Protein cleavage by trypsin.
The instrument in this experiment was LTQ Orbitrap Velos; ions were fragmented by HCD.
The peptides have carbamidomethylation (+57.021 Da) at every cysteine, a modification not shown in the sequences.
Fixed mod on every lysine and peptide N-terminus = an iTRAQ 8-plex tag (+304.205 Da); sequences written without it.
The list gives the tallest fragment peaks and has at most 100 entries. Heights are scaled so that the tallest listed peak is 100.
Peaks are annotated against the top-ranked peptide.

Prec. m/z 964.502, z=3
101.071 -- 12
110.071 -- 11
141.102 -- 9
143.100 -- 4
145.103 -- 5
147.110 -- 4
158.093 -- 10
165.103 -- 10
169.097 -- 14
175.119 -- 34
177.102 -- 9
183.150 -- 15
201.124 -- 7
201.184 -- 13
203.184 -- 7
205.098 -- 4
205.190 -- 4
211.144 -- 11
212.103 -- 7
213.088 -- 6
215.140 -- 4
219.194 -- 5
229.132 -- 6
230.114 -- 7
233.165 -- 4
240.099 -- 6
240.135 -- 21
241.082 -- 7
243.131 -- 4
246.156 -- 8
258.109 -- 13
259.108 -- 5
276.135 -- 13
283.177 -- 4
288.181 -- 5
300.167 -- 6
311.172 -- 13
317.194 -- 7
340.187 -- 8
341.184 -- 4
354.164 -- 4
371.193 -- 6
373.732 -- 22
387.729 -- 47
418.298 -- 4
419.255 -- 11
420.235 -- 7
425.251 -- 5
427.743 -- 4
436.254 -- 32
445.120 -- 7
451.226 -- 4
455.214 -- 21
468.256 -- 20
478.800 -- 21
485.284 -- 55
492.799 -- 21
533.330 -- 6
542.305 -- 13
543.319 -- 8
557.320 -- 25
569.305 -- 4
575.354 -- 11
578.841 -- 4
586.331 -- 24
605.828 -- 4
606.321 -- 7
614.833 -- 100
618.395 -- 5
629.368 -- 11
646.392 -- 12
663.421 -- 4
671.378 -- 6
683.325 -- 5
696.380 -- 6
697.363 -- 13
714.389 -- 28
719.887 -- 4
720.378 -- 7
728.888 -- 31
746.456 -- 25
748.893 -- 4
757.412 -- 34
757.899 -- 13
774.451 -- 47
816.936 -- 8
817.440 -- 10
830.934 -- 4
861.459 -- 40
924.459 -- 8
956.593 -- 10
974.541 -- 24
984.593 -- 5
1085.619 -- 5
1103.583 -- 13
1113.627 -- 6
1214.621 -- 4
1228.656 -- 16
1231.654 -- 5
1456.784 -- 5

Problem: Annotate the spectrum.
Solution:
175.12 y1
246.16 y2
317.19 y3
485.28 y5
586.33 y6
714.39 y7
861.46 y8
974.54 y9
1103.58 y10
1231.65 y11
419.26 b1
575.35 b2
288.18 b2 2+
646.39 b3
774.45 b4
387.73 b4 2+
436.25 b5 2+
984.59 b6
492.80 b6 2+
1113.63 b7
557.32 b7 2+
1228.66 b8
614.83 b8 2+
671.38 b9 2+
1456.78 b10
728.89 b10 2+
830.93 b12 2+
158.09 y1-NH3
229.13 y2-NH3
300.17 y3-NH3
468.26 y5-NH3
569.31 y6-NH3
696.38 y7-H2O
697.36 y7-NH3
1214.62 y11-NH3
629.37 b3-NH3
427.74 b5-NH3 2+
605.83 b8-H2O 2+
606.32 b8-NH3 2+
719.89 b10-H2O 2+
720.38 b10-NH3 2+
748.89 b11-NH3 2+
618.40 a3
746.46 a4
956.59 a6
141.10 internal PA-CO
169.10 internal PA
177.10 internal GF-CO
183.15 internal PL-CO
205.10 internal GF
211.14 internal PL
212.10 internal QT-H2O
215.14 internal LE-CO
230.11 internal QT
240.10 internal QE-H2O
240.14 internal PAA
243.13 internal LE
258.11 internal QE
276.14 internal FQ
311.17 internal PAAA
340.19 internal PLE
341.18 internal TPAA
371.19 internal QEL
455.21 internal PLED
683.33 internal PLEDLD
101.07 imm(Q)
259.11 internal QE M+1

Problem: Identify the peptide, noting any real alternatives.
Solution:
1) NRAQPLEDLDGFQELFQTPAAAR [0.99]

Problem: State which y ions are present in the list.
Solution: y1, y2, y3, y5, y6, y7, y8, y9, y10 and y11.

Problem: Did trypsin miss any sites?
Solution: Cleavage was missed after R2, for a total of 1.